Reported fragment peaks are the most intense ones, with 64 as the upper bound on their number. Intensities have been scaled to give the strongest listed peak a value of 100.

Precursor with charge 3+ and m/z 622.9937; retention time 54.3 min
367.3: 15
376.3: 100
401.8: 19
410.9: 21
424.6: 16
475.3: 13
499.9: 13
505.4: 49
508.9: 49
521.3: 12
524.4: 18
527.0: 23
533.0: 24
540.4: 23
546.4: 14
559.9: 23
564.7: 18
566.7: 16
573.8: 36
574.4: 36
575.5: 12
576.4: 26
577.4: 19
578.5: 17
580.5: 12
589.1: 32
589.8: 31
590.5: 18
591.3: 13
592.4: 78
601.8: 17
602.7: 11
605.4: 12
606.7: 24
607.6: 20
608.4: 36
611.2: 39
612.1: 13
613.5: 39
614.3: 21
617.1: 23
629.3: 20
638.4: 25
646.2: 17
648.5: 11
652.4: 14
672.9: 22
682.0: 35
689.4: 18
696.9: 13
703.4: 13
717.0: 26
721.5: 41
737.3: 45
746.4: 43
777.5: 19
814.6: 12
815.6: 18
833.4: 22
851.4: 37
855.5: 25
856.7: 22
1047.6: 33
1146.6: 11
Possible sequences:
1) DDPHLSSVPVVESEK(+229.16), firm
Chemical formula: C78[13C]4H132N19[15N]O29 | Intensity explained: 42% | Cleavages seen: 7 of 14 | Organism: Homo sapiens | Order not shown by the fragments: D1-S6, S7-V8, P9-V10
Ion assignments: 376.3 [y1] | 505.4 [y2] | 592.4 [y3] | 721.5 [y4] | 410.9 [y5 2+] | 508.9 [y7 2+] | 601.8 [y9 2+] | 851.4 [b8] | 1047.6 [b10] | 524.4 [b10 2+] | 1146.6 [b11] | 573.8 [b11 2+] | 638.4 [b12 2+] | 682.0 [b13 2+] | 746.4 [b14 2+] | 703.4 [y4-H2O] | 833.4 [b8-H2O] | 672.9 [b13-H2O 2+] | 617.1 [p-H2O 3+]

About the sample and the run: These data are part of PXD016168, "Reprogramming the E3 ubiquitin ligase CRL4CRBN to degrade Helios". Sample organism: Homo sapiens. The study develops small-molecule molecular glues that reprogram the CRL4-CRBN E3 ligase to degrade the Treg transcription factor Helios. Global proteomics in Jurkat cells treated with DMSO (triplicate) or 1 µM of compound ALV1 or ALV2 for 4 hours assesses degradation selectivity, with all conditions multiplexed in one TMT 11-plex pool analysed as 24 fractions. Sample details: run type: fraction series; strain: Jurkat; material: cells; health: T-cell acute lymphoblastic leukemia cell line; time: 4 hours; tmt channels: vehicle (DMSO) x3, ALV1 1 µM, ALV2 1 µM; fraction: 23. The protease here was trypsin. Fragment spectra were generated by CID and measured on Orbitrap Fusion Lumos. The fragment scans are low resolution (about ±0.5 m/z).